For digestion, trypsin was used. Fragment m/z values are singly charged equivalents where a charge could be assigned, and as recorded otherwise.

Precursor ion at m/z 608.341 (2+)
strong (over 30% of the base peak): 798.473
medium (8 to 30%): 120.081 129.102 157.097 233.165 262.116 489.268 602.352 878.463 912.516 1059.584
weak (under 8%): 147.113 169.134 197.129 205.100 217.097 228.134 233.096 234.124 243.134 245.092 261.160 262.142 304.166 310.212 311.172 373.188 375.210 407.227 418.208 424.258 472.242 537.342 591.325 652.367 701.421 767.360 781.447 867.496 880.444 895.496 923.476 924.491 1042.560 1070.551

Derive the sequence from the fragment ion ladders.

Precursor m/z 608.341 at 2+ works out to 1214.667 Da neutral mass.

y ions: C-terminus first, starting mass water plus a proton (19.018):
y1 147.113: +128.095 = K
y2 262.142: +115.029 = D
y4 489.268: +227.126 = possibly A + R, or L/I + N, or Q + V (order not shown)
y5 602.352: +113.084 = L/I
y6 701.421: +99.069 = V
y7 798.473: +97.052 = P
y8 912.516: +114.043 = N
y9 1059.584: +147.068 = F
Gap between the last y ion and the whole peptide (MH+): 156.09 = possibly R, or G + V (order not shown)

Beginning at a proton (1.007), read the b ions from the N-terminus:
b(n) 157.097: +156.090 = possibly R, or G + V (order not shown)
b(n) 304.166: +147.069 = F
b(n) 418.208: +114.042 = N

Result: [156.090]FNPVL[227.126]DK, incomplete where a mass is shown. L stands for leucine or isoleucine, which have the same mass.

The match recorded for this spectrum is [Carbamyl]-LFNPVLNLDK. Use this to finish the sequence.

The gap of 156.090 is [Carbamyl]-L, calculated 156.090.
The gap of 227.126 is NL, calculated 227.127.
Whole peptide: calculated 1214.666 Da, measured 1214.667.

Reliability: 85%
Explained peaks: 147.11 -> y1 +K, 262.14 -> y2 +D, 489.27 -> y4 +NL, 602.35 -> y5 +L, 701.42 -> y6 +V, 798.47 -> y7 +P, 912.52 -> y8 +N, 1059.58 -> y9 +F, 157.10 -> b1 +[Carbamyl]-L, 304.17 -> b2 +F, 418.21 -> b3 +N, 472.24 -> y4-NH3, 781.45 -> y7-NH3, 895.50 -> y8-NH3, 1042.56 -> y9-NH3, 129.10 -> a1, 169.13 -> int PV-CO, 197.13 -> int PV, 228.13 -> int LN, 310.21 -> int PVL, 311.17 -> int NPV, 424.26 -> int NPVL, 537.34 -> int PVLNL, 652.37 -> int PVLNLD, 120.08 -> immonium F